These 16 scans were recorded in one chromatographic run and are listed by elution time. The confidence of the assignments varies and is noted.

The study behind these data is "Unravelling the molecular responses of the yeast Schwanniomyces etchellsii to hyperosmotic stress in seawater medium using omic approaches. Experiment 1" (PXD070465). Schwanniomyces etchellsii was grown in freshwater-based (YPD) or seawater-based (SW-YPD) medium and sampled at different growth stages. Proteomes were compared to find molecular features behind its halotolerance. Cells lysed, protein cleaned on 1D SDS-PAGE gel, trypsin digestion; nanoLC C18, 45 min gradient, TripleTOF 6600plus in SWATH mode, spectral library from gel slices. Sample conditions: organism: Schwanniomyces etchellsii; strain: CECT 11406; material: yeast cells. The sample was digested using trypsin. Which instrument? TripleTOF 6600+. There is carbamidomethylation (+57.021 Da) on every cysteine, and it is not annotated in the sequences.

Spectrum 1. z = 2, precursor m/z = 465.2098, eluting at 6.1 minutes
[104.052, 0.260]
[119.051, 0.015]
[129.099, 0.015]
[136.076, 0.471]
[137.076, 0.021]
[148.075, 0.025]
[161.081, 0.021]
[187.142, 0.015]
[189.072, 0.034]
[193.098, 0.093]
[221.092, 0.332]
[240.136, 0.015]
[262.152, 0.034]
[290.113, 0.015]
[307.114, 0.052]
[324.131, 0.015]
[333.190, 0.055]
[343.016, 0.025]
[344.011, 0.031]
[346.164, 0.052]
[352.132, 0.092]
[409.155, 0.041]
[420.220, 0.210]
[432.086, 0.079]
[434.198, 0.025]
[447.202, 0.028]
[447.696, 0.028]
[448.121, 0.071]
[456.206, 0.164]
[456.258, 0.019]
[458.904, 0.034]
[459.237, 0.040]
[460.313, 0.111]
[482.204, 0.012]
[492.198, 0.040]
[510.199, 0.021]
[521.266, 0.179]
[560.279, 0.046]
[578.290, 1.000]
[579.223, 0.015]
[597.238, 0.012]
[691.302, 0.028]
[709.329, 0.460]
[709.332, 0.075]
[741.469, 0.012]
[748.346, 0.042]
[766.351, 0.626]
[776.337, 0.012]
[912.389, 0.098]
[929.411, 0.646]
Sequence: YGMGTSASR (prob. 99%)
Formula: C37H60N12O14S
Bond coverage: 7 of 8
Peak annotations: imm M 104.052, imm Y 136.076, a2 193.098, b2 221.092, y2 262.152, y3 333.190, y7-H2O++ 346.164, b3 352.132, b4 409.155, y4 420.220, precursor-H2O++ 456.206, a5 482.204, b5 510.199, y5 521.266, y6-H2O 560.279, y6 578.290, b6-H2O 579.223, b6 597.238, y7 709.329, y8-H2O 748.346, y8 766.351, precursor 929.411

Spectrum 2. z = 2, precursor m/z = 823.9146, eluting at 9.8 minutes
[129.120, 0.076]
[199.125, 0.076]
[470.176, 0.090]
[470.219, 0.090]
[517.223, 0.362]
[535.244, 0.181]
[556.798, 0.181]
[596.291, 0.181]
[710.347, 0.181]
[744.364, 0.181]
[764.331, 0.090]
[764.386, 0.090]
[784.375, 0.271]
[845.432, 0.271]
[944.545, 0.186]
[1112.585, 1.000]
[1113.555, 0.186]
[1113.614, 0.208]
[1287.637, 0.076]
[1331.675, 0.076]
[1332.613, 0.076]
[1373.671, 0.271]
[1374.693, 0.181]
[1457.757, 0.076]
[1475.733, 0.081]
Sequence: TATSSSPAVTASVNEPK (prob. 60%)
Peak annotations: y4-NH3 470.219, b6-H2O 517.223, b6 535.244, y11++ 556.798, y16-H2O++ 764.386, b9-H2O 784.375, y8 845.432, y11 1112.585, y14 1373.671

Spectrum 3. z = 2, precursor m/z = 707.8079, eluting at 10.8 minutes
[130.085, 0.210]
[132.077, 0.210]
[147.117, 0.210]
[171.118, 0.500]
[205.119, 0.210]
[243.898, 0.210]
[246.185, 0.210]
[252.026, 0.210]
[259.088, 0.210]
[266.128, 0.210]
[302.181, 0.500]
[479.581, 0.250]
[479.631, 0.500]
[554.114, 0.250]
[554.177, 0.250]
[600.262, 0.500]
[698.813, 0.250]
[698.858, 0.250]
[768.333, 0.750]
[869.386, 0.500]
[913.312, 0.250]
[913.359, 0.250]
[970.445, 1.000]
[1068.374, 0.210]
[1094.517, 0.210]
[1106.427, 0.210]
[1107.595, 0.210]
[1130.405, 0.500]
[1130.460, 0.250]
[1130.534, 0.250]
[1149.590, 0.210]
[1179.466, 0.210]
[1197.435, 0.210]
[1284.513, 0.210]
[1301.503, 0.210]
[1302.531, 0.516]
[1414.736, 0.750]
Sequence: LGNCTTCFNEAK (prob. 90%)
Formula: C57H91N17O21S2
Bond coverage: 5 of 11
Peak annotations: y1-NH3 130.085, precursor-H2O++ 698.813, y6 768.333, y7 869.386, y8 970.445, y9 1130.460, b10-H2O 1179.466, y11-NH3 1284.513, y11 1301.503

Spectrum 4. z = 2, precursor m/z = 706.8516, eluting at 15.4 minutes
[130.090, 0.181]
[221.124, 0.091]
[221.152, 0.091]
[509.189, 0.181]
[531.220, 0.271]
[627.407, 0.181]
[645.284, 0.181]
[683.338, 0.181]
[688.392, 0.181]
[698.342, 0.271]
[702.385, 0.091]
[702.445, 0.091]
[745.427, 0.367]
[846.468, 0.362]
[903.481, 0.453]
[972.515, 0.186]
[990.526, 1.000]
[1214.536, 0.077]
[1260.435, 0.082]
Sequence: SSTFSGTGAEIVTR (prob. 90%)
Formula: C59H97N17O23
Bond coverage: 5 of 13
Peak annotations: y6 688.392, precursor-NH3++ 698.342, y7 745.427, y8 846.468, y9 903.481, y10-H2O 972.515, y10 990.526

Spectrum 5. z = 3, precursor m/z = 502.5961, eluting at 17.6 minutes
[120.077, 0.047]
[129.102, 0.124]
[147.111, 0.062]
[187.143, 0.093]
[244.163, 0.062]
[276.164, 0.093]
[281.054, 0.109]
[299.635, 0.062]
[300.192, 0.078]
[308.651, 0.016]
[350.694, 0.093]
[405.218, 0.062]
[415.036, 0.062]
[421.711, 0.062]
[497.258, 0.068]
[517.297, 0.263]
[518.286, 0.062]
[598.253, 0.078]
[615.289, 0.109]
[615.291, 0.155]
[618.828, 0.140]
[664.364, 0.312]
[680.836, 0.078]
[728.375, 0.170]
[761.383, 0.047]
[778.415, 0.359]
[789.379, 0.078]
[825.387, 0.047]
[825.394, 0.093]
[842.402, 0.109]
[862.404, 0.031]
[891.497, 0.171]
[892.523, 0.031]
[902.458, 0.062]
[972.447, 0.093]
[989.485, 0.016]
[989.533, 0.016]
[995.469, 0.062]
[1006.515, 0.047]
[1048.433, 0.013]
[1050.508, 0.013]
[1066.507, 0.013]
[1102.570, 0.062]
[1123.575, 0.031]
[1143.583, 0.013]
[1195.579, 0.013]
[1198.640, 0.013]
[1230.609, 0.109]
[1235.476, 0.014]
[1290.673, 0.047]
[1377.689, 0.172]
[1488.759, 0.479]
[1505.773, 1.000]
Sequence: KFSHDLNFLQEK (prob. 99%)
Formula: C69H104N18O20
Bond coverage: 10 of 11
Peak annotations: y1-H2O 129.102, y1 147.111, b5-NH3++ 299.635, b7++ 421.711, y4 517.297, b5-NH3 598.253, b5 615.289, y5 664.364, y11-NH3++ 680.836, b6 728.375, y6-NH3 761.383, y6 778.415, b7-NH3 825.387, b7 842.402, y7 891.497, b8-NH3 972.447, b8 989.485, y8 1006.515, b9 1102.570, y9 1143.583, b10 1230.609, y11 1377.689, precursor 1505.773

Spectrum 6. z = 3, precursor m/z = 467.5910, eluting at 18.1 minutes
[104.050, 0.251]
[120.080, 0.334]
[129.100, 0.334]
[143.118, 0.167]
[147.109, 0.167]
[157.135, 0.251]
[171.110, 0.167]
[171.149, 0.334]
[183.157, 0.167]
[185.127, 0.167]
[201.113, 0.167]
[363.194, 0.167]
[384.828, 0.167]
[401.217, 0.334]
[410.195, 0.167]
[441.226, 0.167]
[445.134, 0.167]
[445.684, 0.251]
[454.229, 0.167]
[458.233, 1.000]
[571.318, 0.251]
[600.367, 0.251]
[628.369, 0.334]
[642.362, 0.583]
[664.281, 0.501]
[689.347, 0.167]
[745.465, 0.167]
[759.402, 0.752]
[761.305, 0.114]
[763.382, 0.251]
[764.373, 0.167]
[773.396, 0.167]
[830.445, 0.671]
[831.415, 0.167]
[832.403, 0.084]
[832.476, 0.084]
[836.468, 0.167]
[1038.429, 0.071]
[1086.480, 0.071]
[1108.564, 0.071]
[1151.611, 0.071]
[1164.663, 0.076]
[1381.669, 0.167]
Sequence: KVDTIAMALGPER (prob. 90%)
Formula: C60H105N17O19S
Bond coverage: 5 of 12
Peak annotations: imm M 104.050, int IA-CO 157.135, int IA 185.127, y3++ 201.113, y3 401.217, y4 458.233, y5 571.318, b6 628.369, y6 642.362, b7 759.402, y7 773.396, b8 830.445

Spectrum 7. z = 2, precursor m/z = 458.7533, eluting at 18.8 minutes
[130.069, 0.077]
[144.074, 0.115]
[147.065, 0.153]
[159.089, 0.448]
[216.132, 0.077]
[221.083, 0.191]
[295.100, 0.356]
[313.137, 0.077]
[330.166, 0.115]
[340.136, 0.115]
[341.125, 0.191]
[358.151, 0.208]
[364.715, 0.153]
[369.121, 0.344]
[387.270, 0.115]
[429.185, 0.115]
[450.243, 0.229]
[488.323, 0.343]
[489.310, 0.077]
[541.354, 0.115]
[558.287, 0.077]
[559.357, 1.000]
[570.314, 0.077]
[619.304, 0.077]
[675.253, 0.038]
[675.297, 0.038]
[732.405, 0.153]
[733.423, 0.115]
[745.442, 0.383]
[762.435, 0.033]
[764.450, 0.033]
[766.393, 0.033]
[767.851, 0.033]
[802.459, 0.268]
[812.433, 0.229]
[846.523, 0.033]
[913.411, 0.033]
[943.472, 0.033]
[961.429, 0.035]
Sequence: NGWATVIR (prob. 99%)
Formula: C41H65N13O11
Bond coverage: 5 of 7
Peak annotations: a2 144.074, imm W 159.089, b3-H2O 340.136, b3-NH3 341.125, b3 358.151, y6-NH3++ 364.715, y3 387.270, b4 429.185, precursor-NH3++ 450.243, y4 488.323, y5-H2O 541.354, y5 559.357, y6 745.442, y7 802.459

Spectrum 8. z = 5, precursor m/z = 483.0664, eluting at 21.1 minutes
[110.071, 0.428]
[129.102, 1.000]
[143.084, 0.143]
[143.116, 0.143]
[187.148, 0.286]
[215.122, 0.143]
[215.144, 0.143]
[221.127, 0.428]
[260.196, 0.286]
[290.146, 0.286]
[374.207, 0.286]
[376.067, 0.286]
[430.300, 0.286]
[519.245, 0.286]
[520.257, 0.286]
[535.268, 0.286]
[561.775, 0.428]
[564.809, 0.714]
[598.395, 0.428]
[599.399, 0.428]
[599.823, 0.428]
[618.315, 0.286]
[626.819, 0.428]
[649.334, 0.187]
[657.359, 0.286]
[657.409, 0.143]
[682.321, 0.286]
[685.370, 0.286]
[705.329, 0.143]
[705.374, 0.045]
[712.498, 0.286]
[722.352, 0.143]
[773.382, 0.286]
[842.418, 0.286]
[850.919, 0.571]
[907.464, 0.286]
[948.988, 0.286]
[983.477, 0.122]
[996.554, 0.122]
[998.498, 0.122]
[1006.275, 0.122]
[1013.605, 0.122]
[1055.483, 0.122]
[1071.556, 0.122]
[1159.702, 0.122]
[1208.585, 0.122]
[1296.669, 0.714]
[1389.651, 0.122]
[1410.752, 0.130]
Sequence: GVGPHKDHMYLQLSHIPAAVLK (prob. 90%)
Formula: C110H175N31O28S
Bond coverage: 6 of 21
Peak annotations: imm H 110.071, a2 129.102, y2 260.196, y4 430.300, y6 598.395, b11++ 618.315, b12++ 682.321, b14-H2O++ 773.382, b15-NH3++ 842.418, b15++ 850.919, b16++ 907.464, y11-NH3 1159.702

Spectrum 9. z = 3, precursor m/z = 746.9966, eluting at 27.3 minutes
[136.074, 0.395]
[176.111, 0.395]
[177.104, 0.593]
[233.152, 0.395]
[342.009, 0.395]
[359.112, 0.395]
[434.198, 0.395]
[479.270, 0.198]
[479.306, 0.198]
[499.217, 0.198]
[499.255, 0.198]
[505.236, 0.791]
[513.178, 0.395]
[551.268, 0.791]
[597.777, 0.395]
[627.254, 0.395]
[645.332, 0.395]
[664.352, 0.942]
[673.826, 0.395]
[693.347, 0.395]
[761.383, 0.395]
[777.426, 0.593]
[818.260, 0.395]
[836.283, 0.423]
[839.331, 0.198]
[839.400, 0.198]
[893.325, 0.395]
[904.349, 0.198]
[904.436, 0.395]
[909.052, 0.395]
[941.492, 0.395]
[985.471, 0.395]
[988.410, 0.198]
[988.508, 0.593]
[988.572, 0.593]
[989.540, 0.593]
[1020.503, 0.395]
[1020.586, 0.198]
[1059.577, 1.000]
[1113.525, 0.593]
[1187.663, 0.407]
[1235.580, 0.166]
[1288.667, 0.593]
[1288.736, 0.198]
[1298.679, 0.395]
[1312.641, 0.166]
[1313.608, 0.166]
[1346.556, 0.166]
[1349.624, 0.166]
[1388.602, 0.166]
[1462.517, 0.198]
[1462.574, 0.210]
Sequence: SSDDSGASEGPGTADQLLDNFR (prob. 90%)
Formula: C90H139N27O40
Bond coverage: 6 of 21
Peak annotations: y4 551.268, y5 664.352, y12++ 673.826, y13-H2O++ 693.347, y6 777.426, b9 836.283, b10 893.325, y8 1020.503, b16 1462.574

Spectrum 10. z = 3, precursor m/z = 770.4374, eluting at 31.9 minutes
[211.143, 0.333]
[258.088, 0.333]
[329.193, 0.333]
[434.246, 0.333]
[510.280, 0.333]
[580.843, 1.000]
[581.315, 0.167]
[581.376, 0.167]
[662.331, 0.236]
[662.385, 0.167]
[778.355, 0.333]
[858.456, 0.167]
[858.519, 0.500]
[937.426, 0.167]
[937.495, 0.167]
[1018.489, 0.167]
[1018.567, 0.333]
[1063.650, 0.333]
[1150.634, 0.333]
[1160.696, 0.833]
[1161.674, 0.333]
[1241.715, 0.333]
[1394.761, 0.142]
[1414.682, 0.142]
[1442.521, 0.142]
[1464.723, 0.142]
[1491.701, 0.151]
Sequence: EKYLKGDTTIPLIDIVSIYK (prob. 60%)
Peak annotations: y10++ 580.843, b5 662.385, y9 1063.650, y10 1160.696

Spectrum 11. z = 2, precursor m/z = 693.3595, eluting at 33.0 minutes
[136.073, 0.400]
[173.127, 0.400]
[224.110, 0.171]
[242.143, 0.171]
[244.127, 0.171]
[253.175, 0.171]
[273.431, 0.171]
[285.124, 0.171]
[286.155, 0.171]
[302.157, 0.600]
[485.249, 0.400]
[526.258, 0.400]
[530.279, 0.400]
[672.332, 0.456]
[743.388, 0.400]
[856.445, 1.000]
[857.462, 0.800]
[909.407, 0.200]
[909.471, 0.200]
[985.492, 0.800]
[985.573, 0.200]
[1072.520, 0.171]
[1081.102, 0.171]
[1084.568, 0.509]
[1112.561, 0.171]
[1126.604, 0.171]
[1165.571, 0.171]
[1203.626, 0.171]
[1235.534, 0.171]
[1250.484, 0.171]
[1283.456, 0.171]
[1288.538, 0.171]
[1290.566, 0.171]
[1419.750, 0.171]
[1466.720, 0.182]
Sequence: MGIVEIASYFQK (prob. 90%)
Formula: C64H100N14O18S
Bond coverage: 4 of 11
Peak annotations: imm Y 136.073, b3 302.157, y5 672.332, y7 856.445, y8 985.492, y9 1084.568

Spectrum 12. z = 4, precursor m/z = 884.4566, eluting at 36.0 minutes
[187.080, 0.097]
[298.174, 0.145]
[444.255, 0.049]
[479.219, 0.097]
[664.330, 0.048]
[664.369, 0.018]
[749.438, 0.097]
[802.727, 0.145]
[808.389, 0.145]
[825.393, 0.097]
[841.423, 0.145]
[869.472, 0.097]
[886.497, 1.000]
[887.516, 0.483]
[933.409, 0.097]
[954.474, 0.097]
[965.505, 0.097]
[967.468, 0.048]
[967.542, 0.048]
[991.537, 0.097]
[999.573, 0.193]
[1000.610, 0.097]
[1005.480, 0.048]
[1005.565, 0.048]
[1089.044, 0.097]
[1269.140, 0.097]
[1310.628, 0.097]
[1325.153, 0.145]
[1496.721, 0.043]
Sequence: HKLADAISEVAKEDSSPAGTWNDLLPSLIEATR (prob. 60%)
Peak annotations: int LPS 298.174, b7 749.438, b23+++ 808.389, b16++ 841.423, y8-NH3 869.472, y8 886.497, b9 965.505, y9 999.573, b21-NH3++ 1089.044, b25++ 1325.153

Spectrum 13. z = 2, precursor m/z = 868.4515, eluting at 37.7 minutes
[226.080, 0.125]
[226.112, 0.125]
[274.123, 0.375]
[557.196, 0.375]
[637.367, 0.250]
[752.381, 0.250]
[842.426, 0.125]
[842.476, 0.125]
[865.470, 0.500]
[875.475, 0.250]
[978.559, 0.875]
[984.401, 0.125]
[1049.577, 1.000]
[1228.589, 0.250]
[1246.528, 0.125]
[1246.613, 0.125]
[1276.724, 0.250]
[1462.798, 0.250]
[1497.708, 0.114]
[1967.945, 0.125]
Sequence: LCADNLAILDEFITK (prob. 99%)
Formula: C77H126N18O25S
Bond coverage: 8 of 14
Peak annotations: b2 274.123, b5-NH3 557.196, y5 637.367, y6 752.381, y7 865.470, y8 978.559, y9 1049.577, b11 1228.589, y11 1276.724, y13 1462.798

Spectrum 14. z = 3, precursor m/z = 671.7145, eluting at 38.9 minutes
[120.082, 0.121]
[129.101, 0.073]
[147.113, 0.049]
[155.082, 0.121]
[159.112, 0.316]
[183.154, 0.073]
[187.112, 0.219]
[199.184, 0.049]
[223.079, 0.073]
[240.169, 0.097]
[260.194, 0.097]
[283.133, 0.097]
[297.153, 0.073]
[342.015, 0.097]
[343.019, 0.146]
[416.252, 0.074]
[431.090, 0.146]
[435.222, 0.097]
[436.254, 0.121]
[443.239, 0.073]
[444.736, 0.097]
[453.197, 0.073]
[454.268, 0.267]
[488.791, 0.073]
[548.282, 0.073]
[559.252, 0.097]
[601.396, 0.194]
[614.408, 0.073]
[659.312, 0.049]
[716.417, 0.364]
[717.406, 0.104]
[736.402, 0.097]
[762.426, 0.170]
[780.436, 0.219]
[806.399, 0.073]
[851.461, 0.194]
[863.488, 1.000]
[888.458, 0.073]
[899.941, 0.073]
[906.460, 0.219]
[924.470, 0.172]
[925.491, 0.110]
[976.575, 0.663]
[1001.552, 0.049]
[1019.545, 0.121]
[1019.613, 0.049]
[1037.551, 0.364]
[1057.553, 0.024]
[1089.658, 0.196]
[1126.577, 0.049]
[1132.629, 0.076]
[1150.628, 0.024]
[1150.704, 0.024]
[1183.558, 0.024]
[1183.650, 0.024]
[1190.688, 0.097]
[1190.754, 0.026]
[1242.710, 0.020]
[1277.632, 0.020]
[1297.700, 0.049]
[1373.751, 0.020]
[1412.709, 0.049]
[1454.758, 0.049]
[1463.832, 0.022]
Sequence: SVGPIPANSTLLFDVELLK (prob. 99%)
Formula: C93H153N21O28
Bond coverage: 10 of 18
Peak annotations: imm F 120.082, y1-H2O 129.101, y1 147.113, int GP 155.082, a2 159.112, y2 260.194, b5-H2O 436.254, b5 454.268, y8++ 488.791, y5 601.396, y6 716.417, b8 736.402, y14++ 780.436, b9-NH3 806.399, y7 863.488, b10-H2O 906.460, b10 924.470, y8 976.575, b11-H2O 1019.545, b11 1037.551, y9 1089.658, b12-H2O 1132.629, b12 1150.628, y10 1190.688, b13 1297.700, y12-H2O 1373.751

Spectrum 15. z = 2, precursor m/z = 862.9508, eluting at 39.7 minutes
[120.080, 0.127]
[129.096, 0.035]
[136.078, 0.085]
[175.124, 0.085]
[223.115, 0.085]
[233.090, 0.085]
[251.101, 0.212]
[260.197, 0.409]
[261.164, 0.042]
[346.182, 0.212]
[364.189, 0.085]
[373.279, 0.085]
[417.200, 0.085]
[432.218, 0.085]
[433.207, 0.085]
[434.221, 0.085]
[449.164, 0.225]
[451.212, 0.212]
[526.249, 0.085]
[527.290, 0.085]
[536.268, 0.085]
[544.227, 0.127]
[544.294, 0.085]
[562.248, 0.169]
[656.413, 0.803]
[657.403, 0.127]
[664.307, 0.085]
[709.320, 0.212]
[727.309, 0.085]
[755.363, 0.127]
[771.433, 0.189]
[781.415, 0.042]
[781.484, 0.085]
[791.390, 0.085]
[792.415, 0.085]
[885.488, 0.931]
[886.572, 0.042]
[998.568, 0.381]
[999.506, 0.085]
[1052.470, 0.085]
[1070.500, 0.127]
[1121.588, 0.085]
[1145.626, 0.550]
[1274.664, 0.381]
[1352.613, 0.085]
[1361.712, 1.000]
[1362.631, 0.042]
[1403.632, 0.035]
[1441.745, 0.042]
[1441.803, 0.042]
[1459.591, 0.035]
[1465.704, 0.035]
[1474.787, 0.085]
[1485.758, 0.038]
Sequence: YSISEFLNDPWILK (prob. 99%)
Formula: C83H121N17O23
Bond coverage: 11 of 13
Peak annotations: imm F 120.080, imm Y 136.078, b2-H2O 233.090, b2 251.101, y2 260.197, b3-H2O 346.182, b3 364.189, y3 373.279, int SISE 417.200, b4-H2O 433.207, b4 451.212, b5-H2O 562.248, y5 656.413, b6-H2O 709.320, y6 771.433, y13++ 781.415, y7 885.488, y8 998.568, b9-NH3 1052.470, y9 1145.626, y10 1274.664, b11 1352.613, y11 1361.712, b12 1465.704, y12 1474.787

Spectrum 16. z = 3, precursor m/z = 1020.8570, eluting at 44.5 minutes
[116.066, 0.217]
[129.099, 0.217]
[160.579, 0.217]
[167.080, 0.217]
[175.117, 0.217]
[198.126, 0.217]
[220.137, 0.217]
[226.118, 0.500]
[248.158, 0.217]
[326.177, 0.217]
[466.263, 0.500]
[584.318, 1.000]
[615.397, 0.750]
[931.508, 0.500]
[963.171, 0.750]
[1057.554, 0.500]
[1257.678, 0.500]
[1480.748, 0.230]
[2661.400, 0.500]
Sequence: SSPQFGFTLASYEVLQNLFPLHPPNTR (prob. 60%)
Peak annotations: y1 175.117, int PQ-CO 198.126, int PQ 226.118, y8++ 466.263, y5 584.318, y8 931.508, y22++ 1257.678, y23 2661.400